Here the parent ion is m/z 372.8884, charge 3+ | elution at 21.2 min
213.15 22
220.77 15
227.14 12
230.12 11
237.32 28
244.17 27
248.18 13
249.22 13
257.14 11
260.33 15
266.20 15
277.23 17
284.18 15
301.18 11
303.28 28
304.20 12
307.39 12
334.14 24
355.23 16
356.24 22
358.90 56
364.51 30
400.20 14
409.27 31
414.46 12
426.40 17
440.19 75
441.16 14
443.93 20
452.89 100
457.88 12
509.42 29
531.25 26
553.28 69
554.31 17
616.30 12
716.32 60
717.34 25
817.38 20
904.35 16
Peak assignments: 303.28 is y2, 440.19 is y3, 220.77 is y3++, 553.28 is y4, 277.23 is y4++, 716.32 is y5, 358.90 is y5++, 817.38 is y6, 409.27 is y6++, 904.35 is y7, 452.89 is y7++, 509.42 is y8++, 213.15 is b2, 400.20 is y6-H2O++, 441.16 is y3 M+1, 554.31 is y4 M+1, 717.34 is y5 M+1
Interpretation: VLSTYLHKR - 99%
Modified residues: none; Monoisotopic mass: 1115.6451 Da; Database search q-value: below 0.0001; Species: Bacillus subtilis; Precursor neutral mass: 1115.643 Da

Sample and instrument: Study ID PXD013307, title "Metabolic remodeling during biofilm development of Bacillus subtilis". organism=Bacillus subtilis subsp. subtilis NCIB 3610 = ATCC 6051 = DSM 10. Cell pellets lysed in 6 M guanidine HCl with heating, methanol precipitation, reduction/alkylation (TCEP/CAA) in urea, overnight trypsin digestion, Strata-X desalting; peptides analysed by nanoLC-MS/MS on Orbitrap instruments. Sample conditions: strain: NCIB 3610; material: pellicle biofilm cells; time: 32 h. The peptides result from digestion with trypsin. MS2 fragmentation method: HCD. Fragments were measured at unit resolution, so match them within 0.5 m/z.